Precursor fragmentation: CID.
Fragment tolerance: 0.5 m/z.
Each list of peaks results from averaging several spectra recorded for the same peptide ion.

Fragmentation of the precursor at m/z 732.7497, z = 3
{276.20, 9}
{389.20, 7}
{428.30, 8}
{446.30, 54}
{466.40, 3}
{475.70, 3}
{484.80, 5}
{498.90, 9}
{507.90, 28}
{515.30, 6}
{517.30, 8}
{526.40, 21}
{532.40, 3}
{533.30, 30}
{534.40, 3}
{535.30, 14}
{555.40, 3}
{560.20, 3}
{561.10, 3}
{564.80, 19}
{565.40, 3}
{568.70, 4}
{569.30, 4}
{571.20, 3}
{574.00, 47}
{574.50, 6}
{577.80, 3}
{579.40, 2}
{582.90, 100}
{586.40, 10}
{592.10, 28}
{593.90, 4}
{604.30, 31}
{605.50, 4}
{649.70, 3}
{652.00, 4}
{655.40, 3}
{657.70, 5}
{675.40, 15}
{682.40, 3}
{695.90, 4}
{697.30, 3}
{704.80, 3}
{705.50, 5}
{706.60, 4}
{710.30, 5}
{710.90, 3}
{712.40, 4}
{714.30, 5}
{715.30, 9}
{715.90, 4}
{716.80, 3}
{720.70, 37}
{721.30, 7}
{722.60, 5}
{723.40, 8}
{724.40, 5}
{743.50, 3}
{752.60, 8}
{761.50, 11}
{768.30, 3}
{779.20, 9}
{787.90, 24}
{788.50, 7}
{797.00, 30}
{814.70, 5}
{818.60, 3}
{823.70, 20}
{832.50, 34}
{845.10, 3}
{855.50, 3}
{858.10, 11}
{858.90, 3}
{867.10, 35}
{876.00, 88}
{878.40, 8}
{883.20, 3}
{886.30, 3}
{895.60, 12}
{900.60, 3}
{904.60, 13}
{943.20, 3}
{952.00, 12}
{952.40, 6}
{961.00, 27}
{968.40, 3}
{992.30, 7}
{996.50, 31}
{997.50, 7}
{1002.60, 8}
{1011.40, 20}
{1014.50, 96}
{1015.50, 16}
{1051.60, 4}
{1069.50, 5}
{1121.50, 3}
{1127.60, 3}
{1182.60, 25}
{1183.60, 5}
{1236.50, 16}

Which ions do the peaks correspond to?
y2 (276.20) | y3 (389.20) | y4 (446.30) | y5 (533.30) | y6 (604.30) | y7 (675.40) | y10 (1014.50) | y10++ (507.90) | y11 (1127.60) | y11++ (564.80) | b5 (586.40) | b8 (855.50) | b10 (1069.50) | b10++ (535.30) | b11 (1182.60) | b11++ (592.10) | b14++ (761.50) | b16++ (832.50) | b17++ (876.00) | b18++ (904.60) | b19++ (961.00) | b20++ (1011.40) | y5-H2O (515.30) | y10-H2O++ (498.90) | b5-NH3 (569.30) | b10-H2O (1051.60) | b10-H2O++ (526.40) | b11-H2O++ (582.90) | b14-H2O++ (752.60) | b15-H2O++ (787.90) | b17-H2O++ (867.10) | b18-H2O++ (895.60) | b19-H2O++ (952.00) | b8++ or y4-H2O (428.30) | b15++ or y16-H2O++ (797.00) | y5 isotope (534.40) | y10 isotope (1015.50) | b11 isotope (1183.60)

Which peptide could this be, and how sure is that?
NRLTTPATLTLPEIAASGLTR
Confidence: 99%

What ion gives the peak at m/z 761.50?
The peak at m/z 761.50 comes from b14++, that is, the first 14 residues (NRLTTPATLTLPEI), charge 2+.